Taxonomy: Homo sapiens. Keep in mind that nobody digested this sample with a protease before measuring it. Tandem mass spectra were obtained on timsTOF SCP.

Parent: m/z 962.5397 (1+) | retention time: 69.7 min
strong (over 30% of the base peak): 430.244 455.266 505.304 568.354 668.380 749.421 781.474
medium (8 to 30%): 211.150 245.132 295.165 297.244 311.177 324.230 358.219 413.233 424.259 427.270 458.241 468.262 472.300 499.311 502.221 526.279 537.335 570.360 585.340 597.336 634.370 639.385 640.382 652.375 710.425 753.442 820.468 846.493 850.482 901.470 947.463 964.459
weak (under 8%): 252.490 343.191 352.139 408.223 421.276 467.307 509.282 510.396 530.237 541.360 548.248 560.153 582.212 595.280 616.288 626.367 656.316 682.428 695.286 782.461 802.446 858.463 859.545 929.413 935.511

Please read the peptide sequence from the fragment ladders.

The precursor appears at m/z 962.5397 with charge 1+; its neutral mass is 961.532 Da.

With water plus a proton (19.018) as the starting point, the y ladder from the C-terminus reads:
y2 295.165: +276.147 = perhaps L/I + Y (order unknown)
y4 505.304: +210.139 = perhaps L/I + P (order unknown)
y5 652.375: +147.071 = F
y6 749.421: +97.046 = P
y7 820.468: +71.047 = A
The gap from the last y ion to the whole peptide (MH+) is 142.07, which corresponds to a gap consistent with A + A

b ions: N-terminus first, starting mass one proton (1.007):
b ion 311.177: +310.170 = unidentified residues
b ion 458.241: +147.064 = F
b ion 668.380: +210.139 = perhaps L/I + P (order unknown)
b ion 781.474: +113.094 = L/I
Delta mass, final b ion to full peptide (MH+ minus water): 163.06 = Y

What the steps support is <142.07>APF<210.139>LY; they leave the rest open. Leu and Ile weigh the same, so both are written L.

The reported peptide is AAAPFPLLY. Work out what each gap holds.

- AA: calculated 142.074, observed 142.07
- PL: calculated 210.137, observed 210.139
The whole peptide comes to 961.527 Da, against 961.532 measured.

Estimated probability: 0.99
Peak annotations: [(505.304, "y4"), (749.421, "y6"), (668.380, "b7"), (781.474, "b8"), (455.266, "internal PFPL"), (568.354, "internal PFPLL"), (430.244, "a5"), (458.241, "b5"), (640.382, "a7"), (652.375, "y5"), (324.230, "internal PLL"), (311.177, "b4"), (358.219, "internal FPL"), (820.468, "y7"), (295.165, "y2")]